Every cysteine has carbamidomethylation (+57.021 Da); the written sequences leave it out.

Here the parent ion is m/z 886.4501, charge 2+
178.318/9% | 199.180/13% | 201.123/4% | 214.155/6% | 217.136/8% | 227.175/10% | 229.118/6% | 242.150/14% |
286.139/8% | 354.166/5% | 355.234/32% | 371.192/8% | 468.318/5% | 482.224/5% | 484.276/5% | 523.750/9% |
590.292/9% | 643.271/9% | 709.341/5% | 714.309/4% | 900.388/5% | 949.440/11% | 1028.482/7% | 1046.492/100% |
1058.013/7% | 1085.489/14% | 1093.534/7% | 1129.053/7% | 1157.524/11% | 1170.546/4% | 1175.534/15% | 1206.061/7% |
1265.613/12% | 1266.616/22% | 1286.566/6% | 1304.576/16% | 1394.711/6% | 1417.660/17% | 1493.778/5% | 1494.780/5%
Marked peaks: 590.292 -> y5, 949.440 -> y8 +PFD, 1046.492 -> y9 +P, 523.750 -> y9^2, 1175.534 -> y10 +E, 1304.576 -> y11 +E, 1417.660 -> y12 +L, 709.341 -> y12^2, 227.175 -> b2 +LI, 355.234 -> b3 +Q, 468.318 -> b4 +L, 1028.482 -> y9-H2O, 1157.524 -> y10-H2O, 1286.566 -> y11-H2O, 199.180 -> a2, 214.155 -> internal IQ-CO, 242.150 -> internal IQ, 371.192 -> internal QLE, 484.276 -> internal IQLE, 643.271 -> internal PPFDAD
Top hit: LIQLEEPPFDADAWK
Match confidence: firm, 99%
Calculated mass: 1770.8829 Da | Precursor mass error: +1.6 ppm

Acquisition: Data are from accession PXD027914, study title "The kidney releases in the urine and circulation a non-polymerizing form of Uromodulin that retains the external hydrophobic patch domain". Sample conditions: organism: Homo sapiens; method: Orbitrap Fusion Lumos, trypsin digest, EThcD. Enzyme: trypsin. Fragmentation technique: HCD.